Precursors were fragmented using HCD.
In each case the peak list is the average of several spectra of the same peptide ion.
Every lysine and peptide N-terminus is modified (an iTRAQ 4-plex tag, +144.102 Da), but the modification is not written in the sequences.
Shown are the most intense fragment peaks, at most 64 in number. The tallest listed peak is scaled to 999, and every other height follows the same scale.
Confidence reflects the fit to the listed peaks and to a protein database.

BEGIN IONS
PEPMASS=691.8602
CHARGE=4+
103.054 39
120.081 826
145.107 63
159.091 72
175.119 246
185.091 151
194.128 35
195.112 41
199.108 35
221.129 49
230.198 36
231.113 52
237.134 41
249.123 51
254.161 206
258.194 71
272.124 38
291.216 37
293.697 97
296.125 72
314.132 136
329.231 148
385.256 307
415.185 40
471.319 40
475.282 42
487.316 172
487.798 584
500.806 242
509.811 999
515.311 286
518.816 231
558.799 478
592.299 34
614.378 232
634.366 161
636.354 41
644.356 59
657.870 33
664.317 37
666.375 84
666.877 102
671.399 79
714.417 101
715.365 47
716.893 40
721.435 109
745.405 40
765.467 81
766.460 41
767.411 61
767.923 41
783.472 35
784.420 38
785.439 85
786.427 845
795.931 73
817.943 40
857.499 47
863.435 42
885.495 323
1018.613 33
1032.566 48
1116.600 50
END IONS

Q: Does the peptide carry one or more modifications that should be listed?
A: Reportable modification: yes; phosphorylation on S20.

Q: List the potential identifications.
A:
  LAWVGDVFTTTPTDPRPLTS[Phospho]PLR: 0.90
  LAWVGDVFTTTPTDPRPLT[Phospho]SPLR: 0.10
These differ only in where the modification sits.

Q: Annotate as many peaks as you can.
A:
- y9-H3PO4 2+, 509.81
- b6, 786.43
- imm. F, 120.08
- y9 2+, 558.80
- b7, 885.50
- y3, 385.26
- b3, 515.31
- y1, 175.12
- b4, 614.38
- int. PR, 254.16
- a3, 487.32
- b2, 329.23
- int. PTD, 314.13
- y12-H3PO4 2+ isotope, 666.88
- y12-H3PO4 2+, 666.38
- y7-H3PO4, 765.47
- b5, 671.40
- imm. W, 159.09
- int. PTD-H2O, 296.13
- b1, 258.19
- intact tag, 145.11
- int. FT-H2O, 231.11
- int. FT, 249.12
- y9, 1116.60
- int. FT-CO, 221.13
- b8, 1032.57
- a7, 857.50
- y12 2+, 715.37
- y7, 863.44
- y7-H3PO4 isotope, 766.46
- y15-H3PO4 2+, 817.94
- y13-H3PO4 2+, 716.89
- int. TPTD, 415.19
- int. VGD, 272.12
- a1, 230.20
- int. TP, 199.11
- y9-H3PO4, 1018.61

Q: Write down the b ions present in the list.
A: b1, b2, b3, b4, b5, b6, b7 and b8.

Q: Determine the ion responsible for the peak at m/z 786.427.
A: mz=786.427; ion=b6; description=the first 6 residues (LAWVGD), charge 1+